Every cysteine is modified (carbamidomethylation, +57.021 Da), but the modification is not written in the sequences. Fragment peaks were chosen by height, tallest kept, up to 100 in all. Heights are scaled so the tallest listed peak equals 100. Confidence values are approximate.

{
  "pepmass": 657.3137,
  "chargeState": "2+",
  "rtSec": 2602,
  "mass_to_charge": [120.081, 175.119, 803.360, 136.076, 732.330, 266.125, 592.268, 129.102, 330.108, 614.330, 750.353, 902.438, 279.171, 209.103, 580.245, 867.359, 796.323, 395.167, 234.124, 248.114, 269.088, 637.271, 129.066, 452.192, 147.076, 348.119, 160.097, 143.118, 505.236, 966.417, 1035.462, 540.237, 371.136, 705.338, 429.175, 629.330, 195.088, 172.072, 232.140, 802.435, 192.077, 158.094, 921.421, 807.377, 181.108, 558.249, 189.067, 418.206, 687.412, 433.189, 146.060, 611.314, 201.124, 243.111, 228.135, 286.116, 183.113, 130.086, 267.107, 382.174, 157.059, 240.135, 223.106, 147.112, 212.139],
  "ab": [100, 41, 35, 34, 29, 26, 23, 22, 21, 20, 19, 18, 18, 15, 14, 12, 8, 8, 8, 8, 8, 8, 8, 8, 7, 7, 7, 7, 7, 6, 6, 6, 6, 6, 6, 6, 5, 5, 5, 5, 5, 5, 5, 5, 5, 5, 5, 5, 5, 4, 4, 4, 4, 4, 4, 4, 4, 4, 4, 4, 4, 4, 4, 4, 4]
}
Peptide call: GAHEGQGLGNNFL, probability 99%
Modifications: none | Molecular formula: C56H84N18O19 | Theoretical neutral mass: 1312.6160 Da | Share of listed intensity explained: 37% | Bonds covered: 10 of 12 | Protein match: Obg-like ATPase 1 (YchF1, Q9SA73) | Protein positions: 101-113 | Observed mass: 1312.613 Da | Residues the ladder does not order: G1-A2, F12-L13
Peak labels: immonium F at 120.081, b2 at 129.066, internal-GLG at 228.135, internal-GQG at 243.111, b3-H2O at 248.114, b3 at 266.125, y2 at 279.171, internal-GNN at 286.116, b4 at 395.167, b5 at 452.192, b6 at 580.245, b7 at 637.271, b8 at 750.353, b9 at 807.377, y9-NH3 at 902.438, b10 at 921.421, b11 at 1035.462

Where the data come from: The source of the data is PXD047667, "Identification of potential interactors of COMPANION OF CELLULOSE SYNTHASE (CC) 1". This one is from Arabidopsis thaliana. 10-day liquid-grown seedlings; microsomal fraction, GFP-Trap agarose immunoprecipitation, on-bead trypsin digestion, C18 desalting; LC-MS/MS on Q Exactive HF. Sample details: material: seedlings; time: 10 days growth; medium: liquid half-strength Murashige and Skoog with 1% sucrose; extract: microsomal fraction, anti-GFP immunoprecipitation. Digestion of the proteins employed trypsin. Instrument: Q Exactive HF; fragmentation: HCD.